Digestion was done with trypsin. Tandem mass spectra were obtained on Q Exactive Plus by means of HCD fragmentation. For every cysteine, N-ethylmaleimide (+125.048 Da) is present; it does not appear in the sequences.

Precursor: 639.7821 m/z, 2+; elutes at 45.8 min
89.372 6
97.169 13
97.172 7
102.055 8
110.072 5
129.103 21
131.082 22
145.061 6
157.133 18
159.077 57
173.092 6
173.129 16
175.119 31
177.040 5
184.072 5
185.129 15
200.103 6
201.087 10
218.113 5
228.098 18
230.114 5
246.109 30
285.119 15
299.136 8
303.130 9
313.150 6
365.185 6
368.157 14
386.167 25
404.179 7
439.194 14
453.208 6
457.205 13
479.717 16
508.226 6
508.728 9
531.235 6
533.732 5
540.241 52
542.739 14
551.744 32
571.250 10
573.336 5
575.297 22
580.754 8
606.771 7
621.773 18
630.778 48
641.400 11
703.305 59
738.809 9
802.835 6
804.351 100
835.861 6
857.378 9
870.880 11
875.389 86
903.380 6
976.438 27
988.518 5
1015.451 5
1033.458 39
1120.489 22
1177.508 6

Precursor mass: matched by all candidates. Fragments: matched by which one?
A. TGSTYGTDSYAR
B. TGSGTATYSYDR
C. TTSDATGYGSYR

Pick B, TGSGTATYSYDR. The number of matched b and y ions is 6 for A, 14 for B and 2 for C.

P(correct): 99%
Peaks accounted for:
- 131.082: a2+
- 145.061: internal GS
- 159.077: b2+
- 173.092: internal TA
- 175.119: y1+
- 218.113: a3+
- 228.098: b3-H2O+
- 230.114: internal GTA
- 246.109: b3+
- 285.119: b4-H2O+
- 303.130: b4+
- 386.167: b5-H2O+
- 404.179: b5+
- 453.208: y3+
- 457.205: b6-H2O+
- 479.717: y8-H2O++
- 508.226: y9-H2O++
- 540.241: y4+
- 551.744: y10-H2O++
- 630.778: precursor-H2O++
- 703.305: y5+
- 804.351: y6+
- 857.378: y7-H2O+
- 875.389: y7+
- 976.438: y8+
- 1015.451: y9-H2O+
- 1033.458: y9+
- 1120.489: y10+
- 1177.508: y11+